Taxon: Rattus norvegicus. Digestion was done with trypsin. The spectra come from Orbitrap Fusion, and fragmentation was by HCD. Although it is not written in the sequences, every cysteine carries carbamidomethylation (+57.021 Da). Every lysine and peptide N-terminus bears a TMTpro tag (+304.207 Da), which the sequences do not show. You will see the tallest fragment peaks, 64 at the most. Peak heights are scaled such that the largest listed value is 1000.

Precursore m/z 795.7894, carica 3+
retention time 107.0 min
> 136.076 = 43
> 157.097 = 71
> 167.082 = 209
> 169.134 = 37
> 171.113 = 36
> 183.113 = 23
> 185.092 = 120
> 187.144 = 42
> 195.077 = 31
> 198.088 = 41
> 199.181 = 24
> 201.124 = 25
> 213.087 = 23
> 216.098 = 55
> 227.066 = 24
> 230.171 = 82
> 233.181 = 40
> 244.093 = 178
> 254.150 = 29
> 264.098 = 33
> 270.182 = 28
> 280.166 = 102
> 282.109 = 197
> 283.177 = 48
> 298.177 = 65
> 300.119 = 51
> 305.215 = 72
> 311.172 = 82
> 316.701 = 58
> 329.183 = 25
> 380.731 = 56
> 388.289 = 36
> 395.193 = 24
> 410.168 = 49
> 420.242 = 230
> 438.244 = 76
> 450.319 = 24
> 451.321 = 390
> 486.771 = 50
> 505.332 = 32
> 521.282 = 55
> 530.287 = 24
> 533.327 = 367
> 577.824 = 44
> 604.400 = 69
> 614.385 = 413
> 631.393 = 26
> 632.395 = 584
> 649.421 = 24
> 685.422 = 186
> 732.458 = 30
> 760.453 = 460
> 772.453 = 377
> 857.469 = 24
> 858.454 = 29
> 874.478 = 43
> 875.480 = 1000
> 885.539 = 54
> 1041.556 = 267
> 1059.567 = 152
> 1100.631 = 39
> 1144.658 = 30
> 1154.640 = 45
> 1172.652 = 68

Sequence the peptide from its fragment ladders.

A precursor at m/z 795.7894 with charge 3+ means a neutral mass of 2384.346 Da.

y series read C-terminus first; origin at water plus a proton (19.018):
y1 451.321: +432.303 = K(+304.21)
y2 614.385: +163.064 = Y
y3 685.422: +71.037 = A
y4 772.453: +87.031 = S
y5 885.539: +113.086 = L/I
y(n) 1100.631: +215.092 = a gap, perhaps N + T, or Q + S
From the final y ion to the whole peptide (MH+): 1284.72 = a gap, left open

Stepping through the b ions from the N-terminus, beginning from a proton (1.007):
b1 420.242: +419.235 = D with the terminal +304.21
b2 533.327: +113.085 = L/I
b3 632.395: +99.068 = V
b4 760.453: +128.058 = Q
b5 875.480: +115.027 = D
b7 1059.567: +184.087 = a gap, perhaps P + S
b8 1172.652: +113.085 = L/I

From b 1172.652, y 1100.631 and the neutral mass: 113.08 = L/I

What the steps support is DLVQD<184.087>LL<215.092>LSAYK; they leave the rest open. Each L may be isoleucine.

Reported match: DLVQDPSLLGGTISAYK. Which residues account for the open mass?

184.087: PS, 184.085 by calculation
215.092: GGT, 215.091 by calculation
Peptide mass: 2384.345 Da (calculated).

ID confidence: 0.99
Fragment annotation: Imm-Y 136.076, int PS-28 157.097, int PS-18 167.082, int LG 171.113, int SL-18 183.113, int PS 185.092, int GGT-18 198.088, int SL 201.124, int DP 213.087, int GGT 216.098, int QD 244.093, int PSL-18 280.166, int DPS-18 282.109, int PSL 298.177, int DPS 300.119, tag ion 305.215, int LGGT 329.183, b(1) 420.242, y(1) 451.321, a(2) 505.332, b(2) 533.327, a(3) 604.400, y(2) 614.385, b(3) 632.395, y(3) 685.422, a(4) 732.458, b(4) 760.453, y(4) 772.453, b(5)-18 857.469, b(5)-17 858.454, b(5) 875.480, y(5) 885.539, b(7)-18 1041.556, b(7) 1059.567, y(8) 1100.631, a(8) 1144.658, b(8)-18 1154.640, b(8) 1172.652